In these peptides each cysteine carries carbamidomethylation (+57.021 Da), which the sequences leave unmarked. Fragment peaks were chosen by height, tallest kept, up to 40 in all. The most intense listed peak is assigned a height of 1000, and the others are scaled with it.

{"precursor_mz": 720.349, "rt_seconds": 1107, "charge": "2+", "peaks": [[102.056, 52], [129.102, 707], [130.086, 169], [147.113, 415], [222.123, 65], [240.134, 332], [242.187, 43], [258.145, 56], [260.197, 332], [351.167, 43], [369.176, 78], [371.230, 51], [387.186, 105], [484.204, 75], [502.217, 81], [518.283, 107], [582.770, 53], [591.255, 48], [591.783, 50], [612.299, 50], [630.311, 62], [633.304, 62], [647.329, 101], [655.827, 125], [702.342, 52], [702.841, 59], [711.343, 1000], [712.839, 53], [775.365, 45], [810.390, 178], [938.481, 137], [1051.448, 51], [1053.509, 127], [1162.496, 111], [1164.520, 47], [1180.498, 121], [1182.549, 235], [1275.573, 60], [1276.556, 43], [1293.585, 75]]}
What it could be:
1. EKEDKYEEEIK	99%
Mods: none
Monoisotopic mass: 1438.6828 Da
Bond coverage: 10 of 10
From protein: Tropomyosin alpha-4 chain (TPM4, P67936)
Observed mass: 1438.683 Da
Annotation:
* 102.06 = a1
* 129.10 = y1-H2O
* 130.09 = y1-NH3
* 147.11 = y1
* 240.13 = b2-H2O
* 242.19 = y2-H2O
* 258.15 = b2
* 260.20 = y2
* 369.18 = b3-H2O
* 371.23 = y3-H2O
* 387.19 = b3
* 484.20 = b4-H2O
* 502.22 = b4
* 518.28 = y4
* 582.77 = y9-H2O 2+
* 591.78 = y9 2+
* 612.30 = b5-H2O
* 630.31 = b5
* 647.33 = y5
* 655.83 = y10 2+
* 711.34 = p-H2O 2+
* 775.37 = b6-H2O
* 810.39 = y6
* 938.48 = y7
* 1051.45 = b8
* 1053.51 = y8
* 1162.50 = b9-H2O
* 1180.50 = b9
* 1182.55 = y9
* 1275.57 = b10-H2O
* 1276.56 = b10-NH3
* 1293.59 = b10

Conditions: Source species: Homo sapiens. Experimental condition: material: peripheral blood mononuclear cell nuclear extract; treatment: none (nuclear proteome); extract: nuclear extract, FASP digest; method: label-free, SAX fractionation; fraction: SAX pH 4. Fragment ions were generated by HCD.